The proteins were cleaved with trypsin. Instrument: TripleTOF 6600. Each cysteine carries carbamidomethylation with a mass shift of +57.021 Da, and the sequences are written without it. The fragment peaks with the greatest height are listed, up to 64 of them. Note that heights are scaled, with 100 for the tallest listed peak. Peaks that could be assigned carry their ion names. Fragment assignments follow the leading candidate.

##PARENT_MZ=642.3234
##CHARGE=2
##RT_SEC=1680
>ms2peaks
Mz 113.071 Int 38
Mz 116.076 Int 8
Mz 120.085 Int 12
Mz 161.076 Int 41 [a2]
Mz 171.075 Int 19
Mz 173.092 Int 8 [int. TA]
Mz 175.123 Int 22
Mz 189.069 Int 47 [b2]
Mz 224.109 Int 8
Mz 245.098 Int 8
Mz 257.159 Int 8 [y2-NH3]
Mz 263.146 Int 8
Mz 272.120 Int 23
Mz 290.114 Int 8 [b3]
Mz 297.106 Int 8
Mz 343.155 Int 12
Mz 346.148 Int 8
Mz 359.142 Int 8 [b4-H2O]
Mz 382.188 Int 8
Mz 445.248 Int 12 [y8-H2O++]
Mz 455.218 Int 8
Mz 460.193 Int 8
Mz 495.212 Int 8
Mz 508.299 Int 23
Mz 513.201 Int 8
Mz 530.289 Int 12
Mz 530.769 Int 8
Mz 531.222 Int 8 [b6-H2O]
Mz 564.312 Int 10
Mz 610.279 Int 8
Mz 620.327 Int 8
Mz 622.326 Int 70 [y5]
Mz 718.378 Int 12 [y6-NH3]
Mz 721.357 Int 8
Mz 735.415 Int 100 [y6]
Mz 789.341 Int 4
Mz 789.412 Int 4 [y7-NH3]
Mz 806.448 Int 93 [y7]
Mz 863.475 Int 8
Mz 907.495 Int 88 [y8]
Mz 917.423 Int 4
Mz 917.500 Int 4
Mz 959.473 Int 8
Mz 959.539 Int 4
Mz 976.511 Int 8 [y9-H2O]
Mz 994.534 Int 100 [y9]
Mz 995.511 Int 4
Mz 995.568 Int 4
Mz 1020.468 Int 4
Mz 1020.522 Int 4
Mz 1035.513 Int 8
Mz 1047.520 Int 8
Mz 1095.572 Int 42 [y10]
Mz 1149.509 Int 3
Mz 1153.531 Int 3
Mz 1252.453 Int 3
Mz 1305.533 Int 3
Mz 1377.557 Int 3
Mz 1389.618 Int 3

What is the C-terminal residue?
Arginine, R.

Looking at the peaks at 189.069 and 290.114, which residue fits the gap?
It works out to 101.045, which fits threonine (T) (residue mass 101.048).

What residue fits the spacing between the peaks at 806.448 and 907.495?
Subtraction gives 101.047, which matches the residue mass of threonine (T) (101.048).

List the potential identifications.
1) GMTSTAINSFVR, firm, 99%

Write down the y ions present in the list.
y5, y6, y7, y8, y9 and y10.